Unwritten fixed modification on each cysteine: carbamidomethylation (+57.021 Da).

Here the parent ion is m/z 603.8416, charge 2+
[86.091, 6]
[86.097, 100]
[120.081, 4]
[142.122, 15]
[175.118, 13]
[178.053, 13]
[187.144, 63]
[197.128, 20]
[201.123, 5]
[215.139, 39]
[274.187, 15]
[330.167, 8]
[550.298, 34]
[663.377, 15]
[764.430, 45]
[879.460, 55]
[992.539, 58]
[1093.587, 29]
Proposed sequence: ITLDTIFEVR (confidence 99%)
Calculated mass: 1205.6656 Da | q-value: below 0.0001 | Protein match: Phosphatase (RAM_47580, A0A9R0UFK4) | Residues the ladder does not order: F7-E8
Identified fragments:
y1 +R: 175.118
y2 +V: 274.187
y4 +FE: 550.298
y5 +I: 663.377
y6 +T: 764.430
y7 +D: 879.460
y8 +L: 992.539
y9 +T: 1093.587
b2 +IT: 215.139
b2-H2O: 197.128
a2: 187.144
internal TLD: 330.167
imm(L/I): 86.097
imm(F): 120.081

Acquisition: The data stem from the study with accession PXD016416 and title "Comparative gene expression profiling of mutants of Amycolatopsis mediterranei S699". The biological source of the sample is Amycolatopsis mediterranei S699. The sample: material: cells. The proteins were cleaved with trypsin. Instrument: Q Exactive.